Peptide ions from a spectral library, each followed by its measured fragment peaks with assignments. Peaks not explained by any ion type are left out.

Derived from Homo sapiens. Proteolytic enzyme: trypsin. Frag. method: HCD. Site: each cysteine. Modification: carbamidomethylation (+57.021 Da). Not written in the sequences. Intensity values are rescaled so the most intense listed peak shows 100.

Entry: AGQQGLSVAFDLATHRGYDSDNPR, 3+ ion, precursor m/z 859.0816
[
101.071 (int. 41) (a(2))
120.081 (int. 6) (imm(F))
129.066 (int. 26) (b(2))
143.118 (int. 6) (internal GL-CO)
171.113 (int. 7) (internal GL)
175.119 (int. 12) (y(1))
186.088 (int. 22) (internal GQ)
201.124 (int. 6) (internal LS)
229.131 (int. 7) (a(3))
239.114 (int. 6) (b(3)-H2O)
240.097 (int. 13) (b(3)-NH3)
257.124 (int. 52) (b(3))
272.172 (int. 10) (y(2))
299.171 (int. 8) (internal QGL)
314.145 (int. 10) (internal GQQ)
368.156 (int. 7) (b(4)-NH3)
369.190 (int. 7) (y(3)-NH3)
385.183 (int. 9) (b(4))
386.216 (int. 49) (y(3))
425.174 (int. 8) (b(5)-NH3)
442.204 (int. 9) (b(5))
527.292 (int. 6) (a(6))
538.264 (int. 7) (b(6)-NH3)
555.289 (int. 6) (b(6))
588.274 (int. 39) (y(5))
659.295 (int. 6) (y(11)++)
659.796 (int. 6) (y(11)++ 13C)
694.821 (int. 7) (y(12)++)
751.361 (int. 38) (y(13)++)
808.875 (int. 12) (y(14)++)
809.372 (int. 15) (y(14)++ 13C)
853.413 (int. 8) (p-NH3+++)
882.407 (int. 23) (y(15)++)
882.910 (int. 29) (y(15)++ 13C)
917.928 (int. 60) (y(16)++)
967.461 (int. 28) (y(17)++)
967.961 (int. 43) (y(17)++ 13C)
1002.472 (int. 8) (y(18)-NH3++)
1010.979 (int. 85) (y(18)++)
1067.520 (int. 22) (y(19)++)
1096.031 (int. 64) (y(20)++)
1096.531 (int. 100) (y(20)++ 13C)
1151.547 (int. 12) (y(21)-NH3++)
1152.047 (int. 19) (y(21)-NH3++ 13C)
1160.062 (int. 18) (y(21)++)
1160.560 (int. 29) (y(21)++ 13C)
]
Certainty: secure

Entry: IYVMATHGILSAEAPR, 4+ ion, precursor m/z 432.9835
[
110.072 (int. 8) (imm(H))
136.076 (int. 77) (imm(Y))
136.590 (int. 13) (y(2)++)
158.093 (int. 9) (y(1)-NH3)
175.119 (int. 63) (y(1))
227.625 (int. 9) (y(4)-H2O++)
249.160 (int. 87) (a(2))
255.145 (int. 28) (y(2)-NH3)
272.172 (int. 76) (y(2))
277.155 (int. 63) (b(2))
343.209 (int. 100) (y(3))
376.223 (int. 13) (b(3))
441.192 (int. 7) (internal MATH)
454.242 (int. 30) (y(4)-H2O)
472.253 (int. 90) (y(4))
525.788 (int. 10) (y(10)++)
543.289 (int. 30) (y(5))
612.312 (int. 15) (y(6)-H2O)
630.317 (int. 18) (y(6))
677.352 (int. 12) (y(13)++)
743.406 (int. 8) (y(7))
873.429 (int. 21) (b(8))
913.512 (int. 13) (y(9))
986.517 (int. 22) (b(9))
]
Certainty: secure

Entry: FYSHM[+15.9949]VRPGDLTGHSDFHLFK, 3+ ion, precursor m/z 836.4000
[
120.081 (int. 32) (imm(F))
129.102 (int. 20) (y(1)-H2O)
136.075 (int. 29) (imm(Y))
147.113 (int. 26) (y(1))
283.144 (int. 63) (a(2))
294.180 (int. 56) (y(2))
311.137 (int. 17) (b(2))
407.264 (int. 20) (y(3))
603.775 (int. 21) (b(10)++)
691.395 (int. 34) (y(5))
704.010 (int. 16) (y(18)+++)
733.025 (int. 48) (y(19)+++)
815.068 (int. 100) (p-CH4SO+++)
830.736 (int. 35) (p-NH3+++)
863.926 (int. 16) (y(15)++)
893.452 (int. 22) (y(7))
908.902 (int. 30) (b(16)++)
913.469 (int. 17) (y(16)++)
954.986 (int. 22) (y(17)-CH4SO++)
982.444 (int. 24) (b(17)++)
982.939 (int. 34) (b(17)++ 13C)
986.973 (int. 17) (y(17)++)
1023.515 (int. 16) (y(18)-CH4SO++)
1030.507 (int. 15) (y(8))
1050.973 (int. 36) (b(18)++)
1055.516 (int. 10) (y(18)++)
1056.021 (int. 20) (y(18)++ 13C)
1067.031 (int. 25) (y(19)-CH4SO++)
1067.538 (int. 36) (y(19)-CH4SO++ 13C)
1087.524 (int. 16) (y(9))
1099.041 (int. 39) (y(19)++)
1107.502 (int. 28) (b(19)++)
1181.053 (int. 9) (b(20)++)
1301.658 (int. 9) (y(11))
]
Certainty: secure